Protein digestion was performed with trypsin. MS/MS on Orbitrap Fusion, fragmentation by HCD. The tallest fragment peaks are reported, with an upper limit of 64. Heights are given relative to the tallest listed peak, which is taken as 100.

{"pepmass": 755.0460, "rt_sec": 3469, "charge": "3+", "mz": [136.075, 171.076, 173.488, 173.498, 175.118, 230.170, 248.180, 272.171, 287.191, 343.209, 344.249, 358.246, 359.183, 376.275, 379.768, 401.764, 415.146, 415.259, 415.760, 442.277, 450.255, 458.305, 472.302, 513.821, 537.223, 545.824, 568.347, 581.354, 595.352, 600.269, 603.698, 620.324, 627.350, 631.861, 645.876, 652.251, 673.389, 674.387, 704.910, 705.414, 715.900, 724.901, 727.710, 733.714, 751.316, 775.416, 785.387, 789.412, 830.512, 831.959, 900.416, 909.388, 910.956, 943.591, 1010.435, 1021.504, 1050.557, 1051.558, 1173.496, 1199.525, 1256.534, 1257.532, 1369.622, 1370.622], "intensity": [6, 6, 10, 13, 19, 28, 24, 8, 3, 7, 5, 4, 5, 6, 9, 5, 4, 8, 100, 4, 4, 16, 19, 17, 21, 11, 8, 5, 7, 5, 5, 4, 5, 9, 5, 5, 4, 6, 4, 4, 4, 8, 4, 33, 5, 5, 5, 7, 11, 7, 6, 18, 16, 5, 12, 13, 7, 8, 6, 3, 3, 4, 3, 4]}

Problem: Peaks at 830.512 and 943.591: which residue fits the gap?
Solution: Taking the difference yields 113.079, in agreement with leucine or isoleucine (L/I), residue mass 113.084.

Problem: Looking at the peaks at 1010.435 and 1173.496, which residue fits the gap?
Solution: The observed gap, 163.061, agrees with the residue mass of tyrosine (Y), 163.063.

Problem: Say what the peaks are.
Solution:
175.118	y1 +R
537.223	y3 +C[Carbamidomethyl]W[Oxidation]
652.251	y4 +D
751.316	y5 +V
909.388	y7 +GT
1010.435	y8 +T
1173.496	y9 +Y
358.246	b3²⁺ +[TMT6plex]-K[TMT6plex]GA
830.512	b4 +D
415.760	b4²⁺
943.591	b5 +I
472.302	b5²⁺
545.824	b6²⁺ +M[Oxidation]
627.350	b7²⁺ +Y
359.183	y2-H2O
1256.534	y10-CH4SO
1369.622	y11-CH4SO
733.714	p-CH4SO³⁺
136.075	Y immonium
230.170	intact tag
1257.532	y10-CH4SO+i
1370.622	y11-CH4SO+i

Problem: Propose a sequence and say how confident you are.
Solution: [TMT6plex]-K[TMT6plex]GADIM[Oxidation]YTGTVDC[Carbamidomethyl]W[Oxidation]R
Estimated probability: 90%

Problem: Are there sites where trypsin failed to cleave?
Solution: 1 left uncut: after K1.

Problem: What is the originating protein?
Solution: ADP/ATP translocase (SLC25A4, A0A4X1VRN7), residues 245 to 259.

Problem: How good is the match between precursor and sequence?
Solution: Expected m/z 755.0466; deviation -0.8 ppm.

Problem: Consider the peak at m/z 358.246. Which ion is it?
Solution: m/z 358.246 corresponds to b3²⁺, i.e. the first 3 residues (KGA), charge 2+.